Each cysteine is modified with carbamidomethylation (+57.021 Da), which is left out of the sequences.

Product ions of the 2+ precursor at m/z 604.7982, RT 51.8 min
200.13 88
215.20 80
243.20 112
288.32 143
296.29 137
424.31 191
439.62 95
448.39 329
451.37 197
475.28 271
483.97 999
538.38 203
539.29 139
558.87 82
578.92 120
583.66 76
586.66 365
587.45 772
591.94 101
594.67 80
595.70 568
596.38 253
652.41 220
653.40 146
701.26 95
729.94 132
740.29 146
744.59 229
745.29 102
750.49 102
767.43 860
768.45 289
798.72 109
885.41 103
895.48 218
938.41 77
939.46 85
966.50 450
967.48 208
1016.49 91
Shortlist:
1) EIAQDNSYLR | high
Mods: none; Formula: C51H81N15O19; Theoretical neutral mass: 1207.5833 Da; Precursor error: -1.2 ppm; Intensity explained: 60%; Cleavages seen: 7 of 9; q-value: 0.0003; Neutral mass: 1207.582 Da; Order taken from the database: E1-I2, L9-R10
Peak identities:
m/z 483.97: y8^2
m/z 767.43: y6
m/z 595.70: prec-H2O^2
m/z 966.50: y8
m/z 448.39: y7^2
m/z 768.45: y6 isotope
m/z 652.41: y5
m/z 895.48: y7
m/z 967.48: y8 isotope
m/z 538.38: y4
m/z 451.37: y3
m/z 424.31: b4-H2O
m/z 740.29: b7-H2O
m/z 288.32: y2
m/z 296.29: b3-H2O
m/z 243.20: b2
m/z 1016.49: b9-H2O
m/z 215.20: a2

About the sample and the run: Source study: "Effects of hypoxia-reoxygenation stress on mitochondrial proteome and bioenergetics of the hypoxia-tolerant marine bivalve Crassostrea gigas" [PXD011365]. The sample under study is from Magallana gigas. The sample: material: gill mitochondria; extract: phosphoprotein-enriched mitochondrial proteins. The peptides result from digestion with trypsin. Frag. method: CID. MS2 resolution: low (0.5 m/z tolerance).